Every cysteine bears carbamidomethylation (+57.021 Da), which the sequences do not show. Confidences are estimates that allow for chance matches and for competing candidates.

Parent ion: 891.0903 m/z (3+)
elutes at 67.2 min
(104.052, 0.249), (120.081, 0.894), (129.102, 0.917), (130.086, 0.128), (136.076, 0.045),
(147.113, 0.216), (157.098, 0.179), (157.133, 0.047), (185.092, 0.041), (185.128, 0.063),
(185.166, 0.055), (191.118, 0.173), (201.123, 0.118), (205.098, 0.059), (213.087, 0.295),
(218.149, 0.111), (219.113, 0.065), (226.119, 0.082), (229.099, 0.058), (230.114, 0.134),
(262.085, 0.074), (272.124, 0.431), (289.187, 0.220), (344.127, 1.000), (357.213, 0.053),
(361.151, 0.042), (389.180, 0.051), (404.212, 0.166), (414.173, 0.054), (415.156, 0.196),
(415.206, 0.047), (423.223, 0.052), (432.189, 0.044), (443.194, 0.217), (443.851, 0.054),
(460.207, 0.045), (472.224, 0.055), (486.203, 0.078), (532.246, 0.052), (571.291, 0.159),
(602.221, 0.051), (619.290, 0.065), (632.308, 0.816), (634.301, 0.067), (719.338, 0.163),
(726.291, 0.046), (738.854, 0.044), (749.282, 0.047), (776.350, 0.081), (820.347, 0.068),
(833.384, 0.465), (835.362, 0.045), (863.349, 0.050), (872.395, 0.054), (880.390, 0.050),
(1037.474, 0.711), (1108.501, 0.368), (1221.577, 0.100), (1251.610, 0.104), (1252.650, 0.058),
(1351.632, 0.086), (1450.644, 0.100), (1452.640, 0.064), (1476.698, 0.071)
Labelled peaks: {"y1": 147.113, "y2": 218.149, "y3": 289.187, "y4": 404.212, "y6": 632.308, "y7": 719.338, "y8": 776.350, "y9": 833.384, "y11": 1037.474, "y12": 1108.501, "y13": 1221.577, "b2": 157.098, "b3": 272.124, "b5": 532.246, "b8": 880.390, "y1-NH3": 130.086, "y2-NH3": 201.123, "y10-H2O": 872.395, "b8-NH3": 863.349, "a2": 129.102, "internal IA-CO": 157.133, "internal SP": 185.092, "internal IA": 185.128, "internal AF-CO": 191.118, "internal FG": 205.098, "internal PD": 213.087, "internal AF": 219.113, "internal PM": 229.099, "internal M(+15.99)N": 262.085, "internal PDM": 344.127, "internal PDMV": 443.194, "internal KPDM": 472.224, "internal PMDAA": 486.203, "immonium M": 104.052, "immonium F": 120.081}
Candidate: GVDLM(+15.99)NSFKPDMVIAFGGGSPMDAAK (prob. 0.95)
PTMs: oxidation on M5
Molecular formula: C116H183N29O37S3
Monoisotopic mass: 2670.2492 Da
Matched intensity: 81%
Precursor neutral mass: 2670.249 Da
Residues the ladder does not order: G1-V2, L4-M5, N6-F8, K9-V13, F16-G17, P21-M22

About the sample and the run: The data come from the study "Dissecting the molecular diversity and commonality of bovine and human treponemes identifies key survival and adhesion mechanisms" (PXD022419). Experimental condition: material: cell pellet. Digest: trypsin. Acquired on Q Exactive.